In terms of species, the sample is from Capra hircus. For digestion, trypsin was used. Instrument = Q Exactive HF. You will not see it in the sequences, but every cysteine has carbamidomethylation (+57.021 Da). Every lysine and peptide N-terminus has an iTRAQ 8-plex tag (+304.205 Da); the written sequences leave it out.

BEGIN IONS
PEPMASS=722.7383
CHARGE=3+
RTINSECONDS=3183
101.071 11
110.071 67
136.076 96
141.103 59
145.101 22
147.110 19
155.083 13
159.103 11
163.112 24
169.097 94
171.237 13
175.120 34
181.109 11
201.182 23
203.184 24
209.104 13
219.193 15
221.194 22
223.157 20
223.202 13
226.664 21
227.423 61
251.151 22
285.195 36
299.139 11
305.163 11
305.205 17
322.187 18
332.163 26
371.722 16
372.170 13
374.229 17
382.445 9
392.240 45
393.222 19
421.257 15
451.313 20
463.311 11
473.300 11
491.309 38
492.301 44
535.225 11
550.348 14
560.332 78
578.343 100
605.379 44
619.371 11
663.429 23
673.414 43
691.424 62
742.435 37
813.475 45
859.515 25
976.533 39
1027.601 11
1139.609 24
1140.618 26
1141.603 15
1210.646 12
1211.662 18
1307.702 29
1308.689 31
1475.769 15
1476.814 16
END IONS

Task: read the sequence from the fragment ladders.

At charge 3+, a precursor m/z of 722.7383 gives a neutral mass of 2165.193 Da.

y ladder (C-terminus first), start = water + proton (19.018):
y1 175.120: +156.102 = R
y2 322.187: +147.067 = F
y3 393.222: +71.035 = A
y4 492.301: +99.079 = V
y5 605.379: +113.078 = L/I
y6 742.435: +137.056 = H
y7 813.475: +71.040 = A
y8 976.533: +163.058 = Y
y9 1139.609: +163.076 = Y
y10 1210.646: +71.037 = A
y11 1307.702: +97.056 = P
The gap from the last y ion to the whole peptide (MH+) is 858.50, which corresponds to residues not identified by this step

b ions, from the N-terminus, starting at a proton (1.007):
b1 392.240: +391.233 = S with the terminal +304.21
b2 491.309: +99.069 = V
b3 578.343: +87.034 = S
b4 691.424: +113.081 = L/I
b6 859.515: +168.091 = tentatively A + P, order unknown
b8 1027.601: +168.086 = tentatively A + P, order unknown

Reading, N- to C-terminus: SVSL(168.091 Da)PAYYAHLVAFR (unresolved stretches are given as masses). L stands for leucine or isoleucine, which have the same mass.

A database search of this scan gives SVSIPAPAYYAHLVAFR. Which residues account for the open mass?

PA weighs 168.090, for the gap of 168.091.
Total: 2165.194 Da calculated, 2165.193 Da from the precursor.

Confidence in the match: 99%
Peak assignments:
| m/z | ion |
|---|---|
| 175.120 | y1 |
| 322.187 | y2 |
| 393.222 | y3 |
| 492.301 | y4 |
| 605.379 | y5 |
| 742.435 | y6 |
| 371.722 | y6^2+ |
| 813.475 | y7 |
| 976.533 | y8 |
| 1139.609 | y9 |
| 1210.646 | y10 |
| 1307.702 | y11 |
| 1475.769 | y13 |
| 392.240 | b1 |
| 491.309 | b2 |
| 578.343 | b3 |
| 691.424 | b4 |
| 859.515 | b6 |
| 1027.601 | b8 |
| 305.163 | y2-NH3 |
| 473.300 | b2-H2O |
| 560.332 | b3-H2O |
| 673.414 | b4-H2O |
| 463.311 | a2 |
| 550.348 | a3 |
| 663.429 | a4 |
| 141.103 | internal PA-CO |
| 169.097 | internal PA |
| 181.109 | internal AH-CO |
| 209.104 | internal AH |
| 223.157 | internal HL-CO |
| 251.151 | internal HL |
| 332.163 | internal PAY |
| 421.257 | internal AHLV |
| 110.071 | imm. H |
| 136.076 | imm. Y |
| 1140.618 | y9 iso1 |